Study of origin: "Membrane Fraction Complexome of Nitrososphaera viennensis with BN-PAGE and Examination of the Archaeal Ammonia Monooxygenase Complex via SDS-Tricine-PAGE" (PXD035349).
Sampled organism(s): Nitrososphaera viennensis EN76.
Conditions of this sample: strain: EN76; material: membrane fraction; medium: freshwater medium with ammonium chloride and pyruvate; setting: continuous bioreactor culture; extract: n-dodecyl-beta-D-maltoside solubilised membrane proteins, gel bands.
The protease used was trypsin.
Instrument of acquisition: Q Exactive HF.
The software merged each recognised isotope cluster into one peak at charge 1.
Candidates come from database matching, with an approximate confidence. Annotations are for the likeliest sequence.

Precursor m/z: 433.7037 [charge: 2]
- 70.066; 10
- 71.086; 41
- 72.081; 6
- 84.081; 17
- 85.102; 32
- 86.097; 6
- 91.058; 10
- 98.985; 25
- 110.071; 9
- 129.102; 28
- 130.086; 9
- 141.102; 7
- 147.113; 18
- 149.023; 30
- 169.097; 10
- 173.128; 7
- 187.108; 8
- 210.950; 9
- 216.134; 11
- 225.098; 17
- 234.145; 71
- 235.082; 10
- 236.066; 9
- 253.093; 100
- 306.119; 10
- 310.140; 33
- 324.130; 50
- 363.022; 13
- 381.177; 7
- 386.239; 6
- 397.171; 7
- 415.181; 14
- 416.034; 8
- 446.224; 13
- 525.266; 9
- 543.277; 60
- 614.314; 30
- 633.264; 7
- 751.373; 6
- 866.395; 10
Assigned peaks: 147.113 -> y(1) +K | 234.145 -> y(2) +S | 446.224 -> y(4) +PD | 543.277 -> y(5) +P | 614.314 -> y(6) +A | 751.373 -> y(7) +H | 253.093 -> b(2) +DH | 324.130 -> b(3) +A | 633.264 -> b(6) +PPD | 129.102 -> y(1)-H2O | 130.086 -> y(1)-NH3 | 216.134 -> y(2)-H2O | 525.266 -> y(5)-H2O | 235.082 -> b(2)-H2O | 306.119 -> b(3)-H2O | 225.098 -> a(2) | 866.395 -> precursor | 141.102 -> AP-CO internal | 169.097 -> AP internal | 310.140 -> PPD internal | 381.177 -> APPD internal | 397.171 -> PPDS internal | 70.066 -> imm(P) | 84.081 -> imm(K-NH3) | 110.071 -> imm(H)
Possible identities:
* DHAPPDSK, 99%
Modified residues: none | Chemical formula: C36H55N11O14 | Precursor error: -0.2 ppm | Explained intensity: 71% | Bond coverage: 6 of 7 | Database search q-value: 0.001 | Observed mass: 865.393 Da | Residues whose order the peaks leave open: P5-D6